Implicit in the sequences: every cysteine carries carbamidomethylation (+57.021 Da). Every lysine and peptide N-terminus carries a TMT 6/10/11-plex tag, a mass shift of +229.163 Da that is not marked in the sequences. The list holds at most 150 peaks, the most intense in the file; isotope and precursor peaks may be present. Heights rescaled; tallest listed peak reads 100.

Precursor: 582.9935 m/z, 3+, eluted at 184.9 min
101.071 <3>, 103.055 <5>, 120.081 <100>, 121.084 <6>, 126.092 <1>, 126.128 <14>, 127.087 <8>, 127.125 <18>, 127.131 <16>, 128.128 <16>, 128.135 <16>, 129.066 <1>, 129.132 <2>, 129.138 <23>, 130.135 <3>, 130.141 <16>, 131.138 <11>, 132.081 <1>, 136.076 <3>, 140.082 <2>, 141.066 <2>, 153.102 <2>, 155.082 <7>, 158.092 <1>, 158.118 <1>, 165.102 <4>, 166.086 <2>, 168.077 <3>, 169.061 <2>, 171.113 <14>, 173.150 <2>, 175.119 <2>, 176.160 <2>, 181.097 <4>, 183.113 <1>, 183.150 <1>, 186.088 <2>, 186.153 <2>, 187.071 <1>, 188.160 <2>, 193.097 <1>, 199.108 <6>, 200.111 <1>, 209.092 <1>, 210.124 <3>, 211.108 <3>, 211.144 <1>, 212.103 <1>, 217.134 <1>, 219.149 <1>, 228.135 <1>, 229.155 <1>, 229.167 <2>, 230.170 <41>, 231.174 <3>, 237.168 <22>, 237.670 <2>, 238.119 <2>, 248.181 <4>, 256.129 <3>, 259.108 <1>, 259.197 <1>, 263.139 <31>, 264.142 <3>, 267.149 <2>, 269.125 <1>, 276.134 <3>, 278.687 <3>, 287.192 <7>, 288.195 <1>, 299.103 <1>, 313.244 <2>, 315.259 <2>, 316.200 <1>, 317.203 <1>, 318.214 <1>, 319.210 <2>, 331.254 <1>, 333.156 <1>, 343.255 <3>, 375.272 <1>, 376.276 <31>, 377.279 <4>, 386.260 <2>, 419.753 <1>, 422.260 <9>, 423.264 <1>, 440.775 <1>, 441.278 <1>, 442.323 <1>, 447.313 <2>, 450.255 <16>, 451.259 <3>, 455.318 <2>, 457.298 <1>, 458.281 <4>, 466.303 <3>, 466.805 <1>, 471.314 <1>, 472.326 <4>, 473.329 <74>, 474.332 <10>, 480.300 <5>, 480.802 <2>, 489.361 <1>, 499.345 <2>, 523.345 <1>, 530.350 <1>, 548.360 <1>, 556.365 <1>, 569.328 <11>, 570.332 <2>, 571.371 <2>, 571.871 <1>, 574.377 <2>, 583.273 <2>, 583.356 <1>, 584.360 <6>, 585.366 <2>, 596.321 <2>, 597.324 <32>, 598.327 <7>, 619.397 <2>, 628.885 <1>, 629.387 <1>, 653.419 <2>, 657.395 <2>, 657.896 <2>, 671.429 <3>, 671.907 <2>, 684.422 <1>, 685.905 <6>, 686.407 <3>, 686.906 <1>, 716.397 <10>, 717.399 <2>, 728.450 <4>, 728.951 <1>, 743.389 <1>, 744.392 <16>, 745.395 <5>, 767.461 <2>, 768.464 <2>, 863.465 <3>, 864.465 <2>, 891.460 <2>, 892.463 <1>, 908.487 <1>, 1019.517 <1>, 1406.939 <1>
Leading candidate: GYFFFQGPTPK (high)
Calculated monoisotopic mass: 1745.9547 Da | Explained intensity: 78% | Cleavages seen: 10 of 10 | Stretches of unproven order: none
Fragment ions: Q immonium (101.07), F immonium (120.08), F immonium M+1 (121.08), tag reporter (126.13), int. GP-CO (127.09), tag reporter (127.13), tag reporter (127.13), tag reporter (128.13), tag reporter (128.14), tag reporter (129.13), tag reporter (129.14), tag reporter (130.14), tag reporter (130.14), tag reporter (131.14), Y immonium (136.08), int. GP (155.08), int. QG-CO (158.09), int. PT-CO (171.11), int. PT-H2O (181.10), int. QG (186.09), int. PT (199.11), int. PT M+1 (200.11), tag ion (230.17), tag ion M+1 (231.17), y2 2+ (237.17), y2 2+ M+1 (237.67), int. GPT-H2O (238.12), int. GPT (256.13), a1 (259.20), int. FQ (276.13), y3-H2O 2+ (278.69), b1 (287.19), b1 M+1 (288.20), int. FQG (333.16), y1 (376.28), y1 M+1 (377.28), y6-H2O 2+ (419.75), a2 (422.26), a2 M+1 (423.26), b2 (450.26), b2 M+1 (451.26), y2-H2O (455.32), y2 (473.33), y2 M+1 (474.33), y3-H2O (556.37), a3 (569.33), a3 M+1 (570.33), y3 (574.38), b3 (597.32), b3 M+1 (598.33), y4-H2O (653.42), y4 (671.43), a4 (716.40), a4 M+1 (717.40), y5 (728.45), b4 (744.39), b4 M+1 (745.40), a5 (863.47), a5 M+1 (864.47), b5 (891.46), b5 M+1 (892.46), b6 (1019.52)

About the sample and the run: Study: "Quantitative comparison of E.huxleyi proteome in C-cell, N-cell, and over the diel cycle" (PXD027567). Species sampled: Emiliania huxleyi. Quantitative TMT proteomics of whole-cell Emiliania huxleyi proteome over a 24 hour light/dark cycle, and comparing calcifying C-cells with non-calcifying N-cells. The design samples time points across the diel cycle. Cells sonicated in SDS buffer, FASP/on-filter tryptic digest, TMT labelling, C18 desalting; nanoLC (EASY-nLC 1000, C18, 4 h gradient) on Q Exactive HF. Proteins were cut into peptides with trypsin. Precursors were fragmented using HCD; instrument: Q Exactive HF.